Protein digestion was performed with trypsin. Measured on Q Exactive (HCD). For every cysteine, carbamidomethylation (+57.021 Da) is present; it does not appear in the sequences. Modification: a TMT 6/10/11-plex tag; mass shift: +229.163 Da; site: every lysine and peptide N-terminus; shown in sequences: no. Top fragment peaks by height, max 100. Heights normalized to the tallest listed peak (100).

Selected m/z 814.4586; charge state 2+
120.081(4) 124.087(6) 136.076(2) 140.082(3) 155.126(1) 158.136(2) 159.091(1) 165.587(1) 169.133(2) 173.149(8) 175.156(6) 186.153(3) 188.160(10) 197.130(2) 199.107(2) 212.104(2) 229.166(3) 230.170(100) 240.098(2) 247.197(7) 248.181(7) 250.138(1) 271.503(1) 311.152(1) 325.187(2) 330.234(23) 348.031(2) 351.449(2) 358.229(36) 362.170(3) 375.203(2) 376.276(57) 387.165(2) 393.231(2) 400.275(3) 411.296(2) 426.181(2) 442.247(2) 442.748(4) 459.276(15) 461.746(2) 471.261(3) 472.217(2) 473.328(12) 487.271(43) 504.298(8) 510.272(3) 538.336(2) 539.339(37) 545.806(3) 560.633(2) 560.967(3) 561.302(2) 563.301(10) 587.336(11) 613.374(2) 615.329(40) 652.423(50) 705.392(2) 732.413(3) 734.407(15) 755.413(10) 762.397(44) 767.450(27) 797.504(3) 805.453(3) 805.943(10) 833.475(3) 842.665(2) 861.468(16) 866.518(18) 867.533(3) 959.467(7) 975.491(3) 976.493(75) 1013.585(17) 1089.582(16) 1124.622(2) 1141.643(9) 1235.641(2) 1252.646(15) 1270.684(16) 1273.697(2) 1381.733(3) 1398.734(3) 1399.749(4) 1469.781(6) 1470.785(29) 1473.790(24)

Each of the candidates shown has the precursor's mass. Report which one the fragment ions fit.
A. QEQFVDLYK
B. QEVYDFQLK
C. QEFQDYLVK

QEQFVDLYK, listed as A.

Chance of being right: 99%
Marked peaks: imm. F = 120.081 | imm. Y = 136.076 | whole tag = 230.170 | a1 = 330.234 | b1 = 358.229 | int(FVD) = 362.170 | int(QFV) = 375.203 | y1 = 376.276 | a2 = 459.276 | b2 = 487.271 | y2 = 539.339 | a3 = 587.336 | b3 = 615.329 | y3 = 652.423 | a4 = 734.407 | b4 = 762.397 | y4 = 767.450 | precursor-H2O++ = 805.453 | precursor-NH3++ = 805.943 | a5 = 833.475 | b5 = 861.468 | y5 = 866.518 | b6-NH3 = 959.467 | b6 = 976.493 | y6 = 1013.585 | b7 = 1089.582 | y7-NH3 = 1124.622 | y7 = 1141.643 | b8 = 1252.646 | y8 = 1270.684